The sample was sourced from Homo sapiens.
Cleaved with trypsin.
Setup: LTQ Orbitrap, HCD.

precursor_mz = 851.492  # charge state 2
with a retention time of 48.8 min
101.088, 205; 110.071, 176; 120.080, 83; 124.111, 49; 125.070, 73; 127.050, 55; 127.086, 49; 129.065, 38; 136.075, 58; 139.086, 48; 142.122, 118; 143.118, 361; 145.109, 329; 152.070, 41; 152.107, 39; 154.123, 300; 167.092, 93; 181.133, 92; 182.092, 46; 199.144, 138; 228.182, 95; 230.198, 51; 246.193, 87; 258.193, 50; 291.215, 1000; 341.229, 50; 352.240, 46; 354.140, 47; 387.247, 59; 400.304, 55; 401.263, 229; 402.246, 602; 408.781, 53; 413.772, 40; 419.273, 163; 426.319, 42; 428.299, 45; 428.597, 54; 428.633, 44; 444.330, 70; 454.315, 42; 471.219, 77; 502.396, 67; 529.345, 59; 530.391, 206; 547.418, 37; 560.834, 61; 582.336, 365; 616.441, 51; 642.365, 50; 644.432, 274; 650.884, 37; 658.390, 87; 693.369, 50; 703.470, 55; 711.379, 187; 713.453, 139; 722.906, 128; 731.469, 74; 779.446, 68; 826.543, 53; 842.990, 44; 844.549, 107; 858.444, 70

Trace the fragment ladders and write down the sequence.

The neutral mass calculated from the precursor m/z 851.492 and charge 2+ is 1700.969 Da.

y ladder from the C-terminus, baseline water + proton = 19.018:
y1 291.215: +272.197 = K(+144.10)
y2 419.273: +128.058 = Q
y3 582.336: +163.063 = Y
y4 711.379: +129.043 = E
y5 858.444: +147.065 = F
Remaining mass between the last y ion and MH+: 843.53 = unidentified residues

b series read N-terminus first; origin at a proton (1.007):
b1 258.193: +257.186 = L/I with the terminal +144.10
b2 530.391: +272.198 = K(+144.10)
b3 644.432: +114.041 = N
b4 731.469: +87.037 = S
b5 844.549: +113.080 = L/I

The peptide assignment is [iTRAQ4plex]-LK[iTRAQ4plex]NSLFEYQK[iTRAQ4plex], for which the calculated mass is 1700.983 Da. The masses do not tell L from I, so that choice is not read from the ladders.

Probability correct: 99%
Peaks accounted for:
120.08 → immonium F
136.08 → immonium Y
145.11 → whole tag
230.20 → a1
258.19 → b1
291.22 → y1
387.25 → int K[iTRAQ4plex]N
401.26 → y2-H2O
402.25 → y2-NH3
413.77 → b5-H2O(2+)
419.27 → y2
502.40 → a2
530.39 → b2
560.83 → b7(2+)
582.34 → y3
616.44 → a3
642.37 → b8(2+)
644.43 → b3
693.37 → y4-H2O
703.47 → a4
711.38 → y4
713.45 → b4-H2O
722.91 → y9(2+)
731.47 → b4
826.54 → b5-H2O
842.99 → precursor-NH3(2+)
844.55 → b5
858.44 → y5